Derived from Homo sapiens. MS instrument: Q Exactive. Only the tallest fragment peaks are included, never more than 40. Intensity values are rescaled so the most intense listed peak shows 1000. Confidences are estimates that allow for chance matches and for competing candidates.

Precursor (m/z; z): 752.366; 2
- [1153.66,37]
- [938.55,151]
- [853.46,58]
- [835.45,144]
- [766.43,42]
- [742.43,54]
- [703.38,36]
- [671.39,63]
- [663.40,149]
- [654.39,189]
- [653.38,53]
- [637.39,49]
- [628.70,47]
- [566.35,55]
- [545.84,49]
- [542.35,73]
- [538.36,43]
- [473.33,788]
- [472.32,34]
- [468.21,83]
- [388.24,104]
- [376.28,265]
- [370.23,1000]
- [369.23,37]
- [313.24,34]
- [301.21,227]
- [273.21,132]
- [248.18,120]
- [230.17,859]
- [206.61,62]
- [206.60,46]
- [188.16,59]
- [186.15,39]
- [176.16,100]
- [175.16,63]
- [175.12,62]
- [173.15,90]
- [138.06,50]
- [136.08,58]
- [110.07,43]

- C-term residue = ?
  Lysine (K).

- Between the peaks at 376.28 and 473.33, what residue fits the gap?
  The two peaks differ by 97.05; this matches proline (P), residue mass 97.05.

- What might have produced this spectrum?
  [+229.1629]-AS[+79.9663]PVAES[+79.9663]PK[+229.1629], confident

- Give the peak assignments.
  376.28 = y(1) | 473.33 = y(2) | 301.21 = b(1) | 468.21 = b(2) | 542.35 = y(3)-H3PO4 | 671.39 = y(4)-H3PO4 | 742.43 = y(5)-H3PO4 | 938.55 = y(7)-H3PO4 | 370.23 = b(2)-H3PO4 | 566.35 = b(4)-H3PO4 | 637.39 = b(5)-H3PO4 | 766.43 = b(6)-H3PO4 | 273.21 = a(1) | 703.38 = p-H3PO4++ | 230.17 = cleaved tag

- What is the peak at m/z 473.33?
  m/z 473.33 = y(2); the last 2 residues (PK), charge 1+.